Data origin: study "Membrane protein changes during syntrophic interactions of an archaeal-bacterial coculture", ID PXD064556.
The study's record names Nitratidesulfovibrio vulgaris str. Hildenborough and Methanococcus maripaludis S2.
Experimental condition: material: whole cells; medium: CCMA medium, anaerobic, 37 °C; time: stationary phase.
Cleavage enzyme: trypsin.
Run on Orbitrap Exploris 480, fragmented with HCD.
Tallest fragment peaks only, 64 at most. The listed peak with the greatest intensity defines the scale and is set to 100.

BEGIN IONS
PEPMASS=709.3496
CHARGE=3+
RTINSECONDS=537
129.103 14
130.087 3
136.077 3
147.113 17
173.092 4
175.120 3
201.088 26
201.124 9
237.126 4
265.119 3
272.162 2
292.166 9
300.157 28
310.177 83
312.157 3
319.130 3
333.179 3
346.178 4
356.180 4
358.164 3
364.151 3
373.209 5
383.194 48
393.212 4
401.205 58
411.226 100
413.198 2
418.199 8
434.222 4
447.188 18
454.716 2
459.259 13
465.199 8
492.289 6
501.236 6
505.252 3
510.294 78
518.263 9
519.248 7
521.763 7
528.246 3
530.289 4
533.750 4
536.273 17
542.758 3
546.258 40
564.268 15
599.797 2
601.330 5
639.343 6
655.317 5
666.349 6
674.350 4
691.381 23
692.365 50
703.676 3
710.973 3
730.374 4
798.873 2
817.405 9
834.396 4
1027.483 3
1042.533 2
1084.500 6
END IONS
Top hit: SDIRHESTTGPQSEAAPGTGK
How sure: very likely, 90%
Calculated monoisotopic mass: 2125.0036 Da | Share of listed intensity explained: 15% | Cleavages seen: 9 of 20 | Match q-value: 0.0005 | Protein: Iron-sulfur cluster carrier protein (DVU_2109, Q72A88) | Species: Nitratidesulfovibrio vulgaris | Observed mass: 2125.027 Da | Peptide ends: one end was not made by the enzyme | Order not shown by the fragments: S1-S7, P11-Q12, P17-G20
Matched peaks: y1-H2O (129.103); y1-NH3 (130.087); y1 (147.113); y4-NH3^2 (173.092); y7-H2O^2 (292.166); b7^2 (413.198); b8-H2O^2 (454.716); y5 (459.259); y11^2 (521.763); y6 (530.289); b10-H2O^2 (533.750); b10^2 (542.758); y7 (601.330); b12^2 (655.317); prec-NH3^3 (703.676); y8 (730.374); b15^2 (798.873); y9 (817.405); b16^2 (834.396); b9 (1027.483); y11 (1042.533); b10 (1084.500)